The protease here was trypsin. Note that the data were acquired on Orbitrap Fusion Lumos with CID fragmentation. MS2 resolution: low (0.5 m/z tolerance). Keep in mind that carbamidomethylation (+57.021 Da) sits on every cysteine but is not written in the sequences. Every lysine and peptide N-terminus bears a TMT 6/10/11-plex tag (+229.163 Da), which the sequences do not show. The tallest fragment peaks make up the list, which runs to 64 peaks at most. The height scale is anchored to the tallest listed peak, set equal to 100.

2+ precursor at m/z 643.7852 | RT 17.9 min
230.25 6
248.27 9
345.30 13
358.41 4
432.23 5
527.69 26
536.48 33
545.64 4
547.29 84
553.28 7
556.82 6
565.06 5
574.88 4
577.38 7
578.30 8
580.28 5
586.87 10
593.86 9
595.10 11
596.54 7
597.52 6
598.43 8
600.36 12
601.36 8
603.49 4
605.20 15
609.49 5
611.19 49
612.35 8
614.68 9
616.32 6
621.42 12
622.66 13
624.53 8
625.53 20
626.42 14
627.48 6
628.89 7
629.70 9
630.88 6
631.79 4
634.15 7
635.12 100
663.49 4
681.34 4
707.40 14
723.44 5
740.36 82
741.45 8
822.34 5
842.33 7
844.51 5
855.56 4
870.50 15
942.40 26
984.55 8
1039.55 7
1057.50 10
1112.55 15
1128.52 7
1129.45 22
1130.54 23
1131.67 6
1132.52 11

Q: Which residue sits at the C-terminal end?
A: The residue is arginine (R).

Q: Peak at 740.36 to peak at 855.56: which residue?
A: The residue matching the gap of 115.20 is aspartate (D), residue mass 115.03.

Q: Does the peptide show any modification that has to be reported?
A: Negative.

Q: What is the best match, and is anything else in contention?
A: DSDCYNQR
Certainty: 0.99

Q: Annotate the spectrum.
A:
m/z 345.30: b1+
m/z 432.23: b2+
m/z 547.29: b3+
m/z 580.28: y4+
m/z 635.12: precursor-H2O++
m/z 707.40: b4+
m/z 723.44: y5-NH3+
m/z 740.36: y5+
m/z 741.45: y5+ isotope
m/z 855.56: y6+
m/z 870.50: b5+
m/z 942.40: y7+
m/z 984.55: b6+
m/z 1112.55: b7+

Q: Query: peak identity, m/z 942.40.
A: The m/z 942.40 peak is y7+, meaning the last 7 residues (SDCYNQR), charge 1+.